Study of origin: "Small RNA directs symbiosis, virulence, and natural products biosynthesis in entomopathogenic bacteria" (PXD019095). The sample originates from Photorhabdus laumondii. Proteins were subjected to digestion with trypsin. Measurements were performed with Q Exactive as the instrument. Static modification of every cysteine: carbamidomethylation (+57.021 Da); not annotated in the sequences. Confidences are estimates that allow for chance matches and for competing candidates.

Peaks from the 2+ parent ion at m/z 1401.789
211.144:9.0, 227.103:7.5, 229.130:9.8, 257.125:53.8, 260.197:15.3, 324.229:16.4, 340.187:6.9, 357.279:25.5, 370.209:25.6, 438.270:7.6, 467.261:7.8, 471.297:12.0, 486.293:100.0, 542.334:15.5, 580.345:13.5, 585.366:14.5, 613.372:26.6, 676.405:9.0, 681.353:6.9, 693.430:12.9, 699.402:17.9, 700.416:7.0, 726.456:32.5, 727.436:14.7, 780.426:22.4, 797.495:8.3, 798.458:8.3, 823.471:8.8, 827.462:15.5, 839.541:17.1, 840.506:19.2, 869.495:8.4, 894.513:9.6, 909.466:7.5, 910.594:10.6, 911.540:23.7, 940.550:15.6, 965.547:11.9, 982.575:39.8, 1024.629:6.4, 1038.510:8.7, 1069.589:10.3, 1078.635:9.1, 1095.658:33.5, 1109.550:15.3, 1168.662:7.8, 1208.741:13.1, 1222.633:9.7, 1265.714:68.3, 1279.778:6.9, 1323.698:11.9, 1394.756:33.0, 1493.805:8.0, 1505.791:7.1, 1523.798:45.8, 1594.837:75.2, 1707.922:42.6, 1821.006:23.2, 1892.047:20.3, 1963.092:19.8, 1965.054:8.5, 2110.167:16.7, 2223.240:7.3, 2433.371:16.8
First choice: NAALPILFAALLAEEPVELQNVPELK
How sure: near certain
Modified residues: none
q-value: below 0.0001
Protein's organism: Photorhabdus laumondii
Stretches of unproven order: N1-A3, P23-E24, L25-K26
Annotated peaks:
  211.144 internal-LP
  227.103 internal-EP
  229.130 a3
  257.125 b3
  260.197 y2
  324.229 internal-LPI
  340.187 internal-PEL
  370.209 b4
  467.261 b5
  471.297 internal-PILF
  486.293 y4
  542.334 internal-PILFA
  580.345 b6
  585.366 y5
  613.372 internal-PILFAA
  676.405 b7-NH3
  681.353 internal-PVELQN
  693.430 b7
  699.402 y6
  700.416 y6 isotope
  823.471 b8-NH3
  827.462 y7
  840.506 b8
  894.513 b9-NH3
  911.540 b9
  940.550 y8
  965.547 b10-NH3
  982.575 b10
  1069.589 y9
  1078.635 b11-NH3
  1095.658 b11
  1168.662 y10
  1208.741 b12
  1265.714 y11
  1279.778 b13
  1394.756 y12
  1505.791 y13-H2O
  1523.798 y13
  1594.837 y14
  1707.922 y15
  1821.006 y16
  1892.047 y17
  1963.092 y18
  2110.167 y19
  2223.240 y20
  2433.371 y22